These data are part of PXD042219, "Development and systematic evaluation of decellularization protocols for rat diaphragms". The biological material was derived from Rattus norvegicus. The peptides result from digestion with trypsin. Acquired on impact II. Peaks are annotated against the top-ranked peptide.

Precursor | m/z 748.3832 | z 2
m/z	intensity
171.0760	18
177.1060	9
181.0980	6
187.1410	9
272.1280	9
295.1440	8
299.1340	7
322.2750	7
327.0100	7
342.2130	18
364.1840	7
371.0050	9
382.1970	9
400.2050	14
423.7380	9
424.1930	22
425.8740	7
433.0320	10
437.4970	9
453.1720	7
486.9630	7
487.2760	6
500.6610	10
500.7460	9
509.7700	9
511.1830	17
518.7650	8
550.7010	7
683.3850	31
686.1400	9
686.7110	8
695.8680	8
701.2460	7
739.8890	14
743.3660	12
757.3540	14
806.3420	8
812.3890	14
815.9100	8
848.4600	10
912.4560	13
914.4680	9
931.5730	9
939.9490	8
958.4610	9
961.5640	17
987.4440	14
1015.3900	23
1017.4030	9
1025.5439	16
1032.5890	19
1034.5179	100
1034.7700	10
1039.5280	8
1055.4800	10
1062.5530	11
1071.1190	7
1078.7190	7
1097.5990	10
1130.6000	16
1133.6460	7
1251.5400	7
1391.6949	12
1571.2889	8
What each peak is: y7 912.4560, y8 1025.5439, b3 299.1340, y7-CH4SO 848.4600, y9-CH4SO 1032.5890, y12-NH3 1391.6949, y12-H2O^2+ 695.8680
Peptide: SPNTAITQM(ox)TFLR, probable, 90%
Elemental formula: C64H106N18O21S | Bonds covered: 3 of 12 | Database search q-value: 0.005 | Neutral mass: 1494.752 Da | Order not fixed by the main ion series: S1-N3, T4-A5, T7-R13